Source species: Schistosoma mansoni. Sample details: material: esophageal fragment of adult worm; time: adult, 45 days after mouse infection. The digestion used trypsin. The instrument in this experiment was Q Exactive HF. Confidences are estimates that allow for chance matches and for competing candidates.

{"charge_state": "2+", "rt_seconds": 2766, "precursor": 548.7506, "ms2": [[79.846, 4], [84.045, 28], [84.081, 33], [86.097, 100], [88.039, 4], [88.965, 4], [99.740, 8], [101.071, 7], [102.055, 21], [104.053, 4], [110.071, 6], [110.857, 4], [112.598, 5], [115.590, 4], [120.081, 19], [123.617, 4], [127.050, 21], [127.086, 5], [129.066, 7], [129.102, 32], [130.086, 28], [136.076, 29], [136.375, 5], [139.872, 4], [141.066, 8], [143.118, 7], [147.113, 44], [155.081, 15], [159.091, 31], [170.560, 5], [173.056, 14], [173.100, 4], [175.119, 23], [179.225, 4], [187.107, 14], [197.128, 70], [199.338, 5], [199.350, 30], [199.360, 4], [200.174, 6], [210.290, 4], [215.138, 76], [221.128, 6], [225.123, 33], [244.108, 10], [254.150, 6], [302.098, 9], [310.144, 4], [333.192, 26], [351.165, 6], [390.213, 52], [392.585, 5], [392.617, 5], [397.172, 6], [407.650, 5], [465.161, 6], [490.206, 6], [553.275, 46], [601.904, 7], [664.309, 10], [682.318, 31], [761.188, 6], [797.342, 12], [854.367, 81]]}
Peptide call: ELGDEYGWK - 0.99
Molecular formula: C50H69N11O17
Calculated mass: 1095.4873 Da
Error: -0.6 ppm
Share of listed intensity explained: 68%
Cleavages seen: 7 of 8
Neutral mass: 1095.487 Da
Matched peaks: {"y(1)": 147.113, "y(2)": 333.192, "y(3)": 390.213, "y(4)": 553.275, "y(5)": 682.318, "y(6)": 797.342, "y(7)": 854.367, "y(1)-18": 129.102, "y(1)-17": 130.086, "y(5)-18": 664.309, "b(2)-18": 225.123, "b(4)-18": 397.172, "a(1)": 102.055, "a(2)": 215.138, "GD internal": 173.056, "GW internal": 244.108, "GDE internal": 302.098, "GDEY internal": 465.161, "imm E-18": 84.045, "imm K-17": 84.081, "imm L/I": 86.097, "imm D": 88.039, "imm Y": 136.076, "imm W": 159.091}